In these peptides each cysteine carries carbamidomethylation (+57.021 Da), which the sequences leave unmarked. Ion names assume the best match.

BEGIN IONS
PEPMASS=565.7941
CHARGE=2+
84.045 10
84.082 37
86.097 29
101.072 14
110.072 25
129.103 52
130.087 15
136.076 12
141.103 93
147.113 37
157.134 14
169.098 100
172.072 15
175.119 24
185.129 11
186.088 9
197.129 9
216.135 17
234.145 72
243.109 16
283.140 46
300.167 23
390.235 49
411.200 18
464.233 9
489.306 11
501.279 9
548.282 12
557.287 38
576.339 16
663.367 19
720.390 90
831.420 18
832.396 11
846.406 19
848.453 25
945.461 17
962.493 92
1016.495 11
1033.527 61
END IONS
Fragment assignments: 84.045 = Q-NH3 immonium, 84.082 = K-NH3 immonium, 101.072 = Q immonium, 129.103 = y1-H2O, 130.087 = y1-NH3, 141.103 = a2, 147.113 = y1, 169.098 = b2, 186.088 = int AN, 216.135 = y2-H2O, 234.145 = y2, 243.109 = int NQ, 283.140 = b3, 390.235 = y4, 411.200 = b4, 489.306 = y5, 557.287 = precursor-NH3 2+, 576.339 = y6, 663.367 = y7, 720.390 = y8, 831.420 = y9-NH3, 848.453 = y9, 945.461 = y10-NH3, 962.493 = y10, 1016.495 = y11-NH3, 1033.527 = y11
Candidate peptides: {"PANQGSSVGVSK": "99%"}
Mods: none
Chemical formula: C46H79N15O18
Share of listed intensity explained: 81%
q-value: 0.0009
Order not shown by the fragments: G9-V10

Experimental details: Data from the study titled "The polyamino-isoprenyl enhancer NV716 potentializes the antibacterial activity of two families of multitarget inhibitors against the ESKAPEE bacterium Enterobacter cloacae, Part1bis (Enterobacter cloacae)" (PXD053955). The sample comes from Enterobacter cloacae. The sample: strain: ATCC 23355; material: cell lysate; extract: streptavidin enrichment of click-labelled proteins. For digestion, trypsin was used. Instrument used: Q Exactive Plus. Note that fragments of known charge are reported as if singly charged.